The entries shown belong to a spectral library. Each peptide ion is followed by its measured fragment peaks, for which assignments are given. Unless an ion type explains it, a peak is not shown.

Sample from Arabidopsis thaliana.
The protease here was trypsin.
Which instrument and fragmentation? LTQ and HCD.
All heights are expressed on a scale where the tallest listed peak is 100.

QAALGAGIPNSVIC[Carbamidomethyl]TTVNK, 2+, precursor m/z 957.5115
BEGIN PEAKS
1232.630,100 [y11]
271.141,50 [b3]
200.103,31 [b2]
552.279,31 [b7-NH3]
424.219,27 [b5-NH3]
569.306,22 [b7]
495.257,18 [b6-NH3]
722.351,17 [y6]
682.388,15 [b8]
1530.795,14 [y15]
1402.735,13 [y13]
664.379,12 [b8-H2O]
339.202,12 [int(AGIP)]
261.156,12 [y2]
835.435,12 [y7]
551.294,11 [b7-H2O]
949.005,11 [precursor-NH3++]
441.246,11 [b5]
367.195,10 [b4-NH3]
299.171,10 [int(LGAG)]
654.396,9 [a8]
187.108,9 [int(SV)]
948.504,8 [precursor-H2O++]
512.284,8 [b6]
562.320,7 [y5]
172.108,7 [a2]
253.129,7 [b3-H2O]
254.112,7 [b3-NH3]
511.287,7 [int(PNSVI)]
366.214,6 [b4-H2O]
1215.608,6 [y11-NH3]
129.102,6 [y1-H2O]
616.819,6 [y11++]
398.203,6 [int(PNSV)]
461.271,6 [y4]
101.071,5 [a1]
243.146,5 [a3]
313.187,5 [int(AALG)]
147.113,5 [y1]
494.271,5 [b6-H2O]
360.223,5 [y3]
1021.532,4 [y9]
242.149,4 [int(ALG)]
END PEAKS
Confidence in the match: confident

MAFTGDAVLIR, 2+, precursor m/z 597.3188
BEGIN PEAKS
120.081,100 [imm F]
203.084,27 [b2]
175.090,25 [a2]
743.441,24 [y7]
844.487,23 [y8]
991.555,16 [y9]
175.118,15 [y1]
104.053,13 [imm M]
571.393,13 [y5]
350.153,8 [b3]
END PEAKS
Confidence in the match: confident